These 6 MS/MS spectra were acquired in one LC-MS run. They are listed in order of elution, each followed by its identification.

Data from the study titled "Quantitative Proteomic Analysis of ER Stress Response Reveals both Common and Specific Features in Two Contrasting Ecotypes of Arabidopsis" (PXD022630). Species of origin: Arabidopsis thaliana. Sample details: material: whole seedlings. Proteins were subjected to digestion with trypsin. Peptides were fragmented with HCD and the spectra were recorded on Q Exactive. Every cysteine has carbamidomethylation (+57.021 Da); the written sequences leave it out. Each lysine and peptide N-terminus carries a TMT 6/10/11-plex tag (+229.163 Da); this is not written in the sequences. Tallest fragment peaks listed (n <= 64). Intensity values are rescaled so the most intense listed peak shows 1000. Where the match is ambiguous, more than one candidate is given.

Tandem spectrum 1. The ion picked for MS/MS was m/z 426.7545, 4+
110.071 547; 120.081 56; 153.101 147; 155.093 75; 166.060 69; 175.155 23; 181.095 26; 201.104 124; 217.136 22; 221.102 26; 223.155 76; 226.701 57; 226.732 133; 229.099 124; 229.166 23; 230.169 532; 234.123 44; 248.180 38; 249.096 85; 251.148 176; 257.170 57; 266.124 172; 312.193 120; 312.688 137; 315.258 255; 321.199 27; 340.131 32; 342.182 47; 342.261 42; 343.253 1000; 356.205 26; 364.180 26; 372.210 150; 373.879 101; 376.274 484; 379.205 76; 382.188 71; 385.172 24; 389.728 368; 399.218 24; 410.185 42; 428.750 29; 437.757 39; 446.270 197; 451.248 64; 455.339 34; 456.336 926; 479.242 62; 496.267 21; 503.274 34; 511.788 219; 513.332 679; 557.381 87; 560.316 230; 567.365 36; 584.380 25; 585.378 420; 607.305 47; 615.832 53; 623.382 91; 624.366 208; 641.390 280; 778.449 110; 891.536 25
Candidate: LLEPMLHQHK (99%)
Monoisotopic mass: 1702.9958 Da; Precursor mass error: -4.1 ppm; Neutral mass: 1702.989 Da
Peak identities:
mz,ion
110.07,immonium H
201.10,int PM-CO
223.16,int LH-CO
229.10,int PM
230.17,cleaved tag
251.15,int LH
257.17,y2++
266.12,int HQ
312.69,y3-NH3++
315.26,a1
321.20,y3++
342.18,int PML
343.25,b1
373.88,y7+++
376.27,y1
379.21,int LHQ
382.19,int MLH
389.73,y4++
437.76,y5-NH3++
446.27,y5++
456.34,b2
479.24,int PMLH
503.27,y6-NH3++
511.79,y6++
513.33,y2
557.38,a3
560.32,y7++
567.37,b3-H2O
585.38,b3
607.31,int PMLHQ
615.83,y8-H2O++
623.38,y3-H2O
624.37,y3-NH3
641.39,y3
778.45,y4
891.54,y5

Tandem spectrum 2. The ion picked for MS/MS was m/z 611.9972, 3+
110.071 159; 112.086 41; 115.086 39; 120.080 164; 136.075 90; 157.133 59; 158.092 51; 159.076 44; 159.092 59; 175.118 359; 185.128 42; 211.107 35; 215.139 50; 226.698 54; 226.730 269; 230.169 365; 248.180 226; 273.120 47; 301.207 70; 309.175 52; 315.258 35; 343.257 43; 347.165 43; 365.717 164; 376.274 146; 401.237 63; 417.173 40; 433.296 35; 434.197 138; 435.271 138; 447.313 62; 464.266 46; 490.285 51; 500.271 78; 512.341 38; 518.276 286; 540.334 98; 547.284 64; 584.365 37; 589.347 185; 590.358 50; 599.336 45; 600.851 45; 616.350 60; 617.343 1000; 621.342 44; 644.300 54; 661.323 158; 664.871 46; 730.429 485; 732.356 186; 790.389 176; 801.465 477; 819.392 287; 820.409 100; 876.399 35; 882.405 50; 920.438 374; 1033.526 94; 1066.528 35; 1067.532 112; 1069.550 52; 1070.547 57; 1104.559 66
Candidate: GSGSVLALTSANLSGDR (99%)
Monoisotopic mass: 1832.9795 Da; Precursor mass error: -5.3 ppm; Neutral mass: 1832.970 Da
Peak identities:
mz,ion
112.09,immonium R-NH3
157.13,int LA-CO
158.09,y1-NH3
159.08,int SA
175.12,y1
185.13,int LA
215.14,int LT
230.17,cleaved tag
273.12,y2-NH3
347.17,y3
417.17,y4-NH3
434.20,y4
490.29,a4
518.28,b4
547.28,y5
589.35,a5
590.36,a5 isotope
599.34,b5-H2O
617.34,b5
644.30,y6-NH3
661.32,y6
730.43,b6
732.36,y7
801.47,b7
819.39,y8
820.41,y8 isotope
920.44,y9
1033.53,y10
1104.56,y11

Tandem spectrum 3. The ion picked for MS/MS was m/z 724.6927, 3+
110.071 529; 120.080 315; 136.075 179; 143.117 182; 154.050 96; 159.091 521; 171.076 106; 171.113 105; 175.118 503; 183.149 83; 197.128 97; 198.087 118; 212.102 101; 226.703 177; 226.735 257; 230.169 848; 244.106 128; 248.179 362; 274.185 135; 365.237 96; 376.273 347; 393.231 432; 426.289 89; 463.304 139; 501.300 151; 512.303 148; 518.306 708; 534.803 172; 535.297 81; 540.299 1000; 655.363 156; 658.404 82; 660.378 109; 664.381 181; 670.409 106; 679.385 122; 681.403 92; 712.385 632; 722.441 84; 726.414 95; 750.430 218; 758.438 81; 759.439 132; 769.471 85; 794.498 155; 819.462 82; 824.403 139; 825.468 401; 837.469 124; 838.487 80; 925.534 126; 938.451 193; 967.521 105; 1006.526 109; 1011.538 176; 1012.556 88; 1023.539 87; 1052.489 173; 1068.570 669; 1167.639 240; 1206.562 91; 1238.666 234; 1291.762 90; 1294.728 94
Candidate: YFPISEGPNNCYNIVR (99%)
Monoisotopic mass: 2171.0673 Da; Precursor mass error: -5.1 ppm; Neutral mass: 2171.056 Da
Peak identities:
mz,ion
120.08,immonium F
136.08,immonium Y
175.12,y1
230.17,cleaved tag
274.19,y2
365.24,a1
393.23,b1
512.30,a2
540.30,b2
664.38,y5
722.44,a4
750.43,b4
819.46,b5-H2O
824.40,y6
837.47,b5
938.45,y7
1023.54,b7
1052.49,y8
1206.56,y10

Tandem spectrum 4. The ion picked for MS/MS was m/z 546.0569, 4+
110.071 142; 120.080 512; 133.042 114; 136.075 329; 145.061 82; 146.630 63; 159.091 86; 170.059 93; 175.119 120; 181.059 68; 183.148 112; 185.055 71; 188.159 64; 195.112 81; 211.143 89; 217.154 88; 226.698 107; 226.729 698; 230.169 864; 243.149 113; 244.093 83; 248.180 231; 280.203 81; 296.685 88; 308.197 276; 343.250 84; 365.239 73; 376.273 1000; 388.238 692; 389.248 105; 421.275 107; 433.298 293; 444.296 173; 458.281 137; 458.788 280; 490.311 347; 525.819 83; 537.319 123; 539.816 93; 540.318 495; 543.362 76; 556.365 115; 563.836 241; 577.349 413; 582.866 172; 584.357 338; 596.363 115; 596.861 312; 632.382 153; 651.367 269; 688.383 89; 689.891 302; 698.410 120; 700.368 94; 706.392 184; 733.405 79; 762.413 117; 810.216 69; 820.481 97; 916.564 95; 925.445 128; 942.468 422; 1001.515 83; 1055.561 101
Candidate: SAPVNEDIPPLLESGGK (99%)
Monoisotopic mass: 2180.2094 Da; Precursor mass error: -5.0 ppm; Neutral mass: 2180.198 Da
Peak identities:
mz,ion
217.15,y2++
230.17,cleaved tag
308.20,int IPP
376.27,y1
388.24,b2
389.25,b2 isotope
421.28,int IPPL
433.30,y2
458.28,y7-NH3++
490.31,y3
556.37,a4
563.84,y9++
577.35,y4
584.36,b4
688.38,y5-H2O
698.41,b5
706.39,y5
733.41,y12-H2O++
925.45,b7-NH3
942.47,b7
1055.56,b8

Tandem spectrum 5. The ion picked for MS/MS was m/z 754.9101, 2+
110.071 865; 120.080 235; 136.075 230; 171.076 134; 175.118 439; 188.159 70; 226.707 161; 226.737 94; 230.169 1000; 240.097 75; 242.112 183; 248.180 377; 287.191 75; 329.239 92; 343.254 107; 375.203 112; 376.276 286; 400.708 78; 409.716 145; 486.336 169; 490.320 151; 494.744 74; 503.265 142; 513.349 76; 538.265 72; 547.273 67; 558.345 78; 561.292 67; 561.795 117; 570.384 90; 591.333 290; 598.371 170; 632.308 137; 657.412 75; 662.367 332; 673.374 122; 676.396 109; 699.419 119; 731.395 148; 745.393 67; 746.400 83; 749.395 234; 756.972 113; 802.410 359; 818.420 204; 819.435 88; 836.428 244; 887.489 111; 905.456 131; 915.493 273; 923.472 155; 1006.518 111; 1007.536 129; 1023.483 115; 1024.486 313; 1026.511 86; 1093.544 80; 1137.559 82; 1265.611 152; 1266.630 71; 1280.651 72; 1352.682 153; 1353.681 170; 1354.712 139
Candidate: SADEIYDLVVR (90%)
Monoisotopic mass: 1507.8085 Da; Precursor mass error: -1.9 ppm; Neutral mass: 1507.806 Da
Peak identities:
mz,ion
136.08,immonium Y
175.12,y1
230.17,cleaved tag
486.34,y4
503.27,b3
561.29,y9++
632.31,b4
745.39,b5
746.40,prec-NH3++
1023.48,b7

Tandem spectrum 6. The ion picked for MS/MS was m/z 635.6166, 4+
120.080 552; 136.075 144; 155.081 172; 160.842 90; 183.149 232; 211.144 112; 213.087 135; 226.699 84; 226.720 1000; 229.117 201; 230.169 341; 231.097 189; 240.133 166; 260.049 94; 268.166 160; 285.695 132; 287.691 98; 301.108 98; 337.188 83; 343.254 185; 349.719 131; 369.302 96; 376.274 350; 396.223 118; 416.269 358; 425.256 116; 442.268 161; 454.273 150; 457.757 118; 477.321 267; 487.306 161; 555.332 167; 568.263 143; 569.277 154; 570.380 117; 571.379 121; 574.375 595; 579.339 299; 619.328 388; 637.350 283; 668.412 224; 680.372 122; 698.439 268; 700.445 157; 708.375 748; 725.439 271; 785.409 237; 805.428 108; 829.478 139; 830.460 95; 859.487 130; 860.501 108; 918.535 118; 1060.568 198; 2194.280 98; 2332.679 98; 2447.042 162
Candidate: IVQQMTEIIPGLQGDLPTK (99%)
Monoisotopic mass: 2538.4497 Da; Precursor mass error: -4.9 ppm; Neutral mass: 2538.437 Da
Peak identities:
mz,ion
230.17,cleaved tag
268.17,int IPG
287.69,y3++
343.25,b1
376.27,y1
396.22,int PGLQ
477.32,y2
568.26,int PGLQGD
570.38,b3
574.38,y3
579.34,y9++
698.44,b4
829.48,b5